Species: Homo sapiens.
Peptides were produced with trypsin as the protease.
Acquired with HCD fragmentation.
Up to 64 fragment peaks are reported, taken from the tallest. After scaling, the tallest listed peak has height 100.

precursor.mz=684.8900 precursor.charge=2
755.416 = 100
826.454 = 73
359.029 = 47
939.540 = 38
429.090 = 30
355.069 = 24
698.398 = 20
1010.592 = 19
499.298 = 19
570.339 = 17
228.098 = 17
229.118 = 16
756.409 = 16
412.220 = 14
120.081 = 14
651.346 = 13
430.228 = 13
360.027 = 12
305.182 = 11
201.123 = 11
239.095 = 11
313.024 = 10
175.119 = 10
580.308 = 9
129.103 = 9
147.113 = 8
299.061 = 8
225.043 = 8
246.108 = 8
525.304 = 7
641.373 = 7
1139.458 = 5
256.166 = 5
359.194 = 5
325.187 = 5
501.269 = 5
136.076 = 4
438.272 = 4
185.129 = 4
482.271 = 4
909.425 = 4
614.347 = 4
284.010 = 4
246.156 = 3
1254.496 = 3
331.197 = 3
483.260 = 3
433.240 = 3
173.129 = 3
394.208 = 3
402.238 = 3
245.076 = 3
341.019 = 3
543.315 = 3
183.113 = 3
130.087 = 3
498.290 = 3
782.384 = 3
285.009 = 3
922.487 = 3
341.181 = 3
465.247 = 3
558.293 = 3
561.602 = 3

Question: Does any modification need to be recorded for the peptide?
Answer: No.

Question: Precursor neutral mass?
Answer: It comes to 1367.765 Da, via (m/z − 1.00728) × 2.

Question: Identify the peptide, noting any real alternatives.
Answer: SSALALAGGAAPGVAR - 0.90

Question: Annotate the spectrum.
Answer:
m/z 175.12: y1
m/z 185.13: int(AL)
m/z 228.10: b3-H2O
m/z 246.11: b3
m/z 246.16: y2
m/z 256.17: int(ALA)
m/z 325.19: int(APGV)
m/z 331.20: a4
m/z 341.18: b4-H2O
m/z 359.19: b4
m/z 402.24: y4
m/z 412.22: b5-H2O
m/z 430.23: b5
m/z 482.27: y5-NH3
m/z 499.30: y5
m/z 525.30: b6-H2O
m/z 543.32: b6
m/z 570.34: y6
m/z 614.35: b7
m/z 641.37: y7
m/z 698.40: y8
m/z 755.42: y9
m/z 826.45: y10
m/z 939.54: y11
m/z 1010.59: y12